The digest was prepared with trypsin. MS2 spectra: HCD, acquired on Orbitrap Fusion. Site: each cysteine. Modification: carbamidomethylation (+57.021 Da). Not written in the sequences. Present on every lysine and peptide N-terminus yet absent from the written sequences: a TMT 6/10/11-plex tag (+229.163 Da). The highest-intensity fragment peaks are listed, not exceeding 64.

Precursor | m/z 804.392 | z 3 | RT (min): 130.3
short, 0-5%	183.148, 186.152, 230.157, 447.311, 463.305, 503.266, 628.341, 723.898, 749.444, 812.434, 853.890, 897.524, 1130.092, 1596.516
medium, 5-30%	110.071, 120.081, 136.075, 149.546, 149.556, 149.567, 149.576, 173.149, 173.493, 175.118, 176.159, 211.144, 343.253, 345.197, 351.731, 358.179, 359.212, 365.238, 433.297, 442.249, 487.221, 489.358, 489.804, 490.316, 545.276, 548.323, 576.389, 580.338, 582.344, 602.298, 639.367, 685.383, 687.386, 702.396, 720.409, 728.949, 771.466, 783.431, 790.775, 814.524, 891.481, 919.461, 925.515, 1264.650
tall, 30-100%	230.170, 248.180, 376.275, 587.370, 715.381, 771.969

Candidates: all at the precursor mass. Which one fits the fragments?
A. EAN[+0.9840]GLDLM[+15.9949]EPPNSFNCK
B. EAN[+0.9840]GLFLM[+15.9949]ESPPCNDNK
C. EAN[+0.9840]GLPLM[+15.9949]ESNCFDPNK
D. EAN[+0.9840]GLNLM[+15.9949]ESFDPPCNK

Which one? C, EAN[+0.9840]GLPLM[+15.9949]ESNCFDPNK. b and y ions matched: 5 for A, 6 for B, 10 for C and 6 for D.

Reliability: very high
Fragment assignments:
230.170  tag ion
587.370  y3
376.275  y1
715.381  b5
602.298  b4
545.276  b3
687.386  a5
925.515  b7
490.316  y2
358.179  internal PLM[+15.9949]
702.396  y4
120.081  imm(F)
359.212  b1
487.221  internal PLM[+15.9949]E
812.434  b6
897.524  a7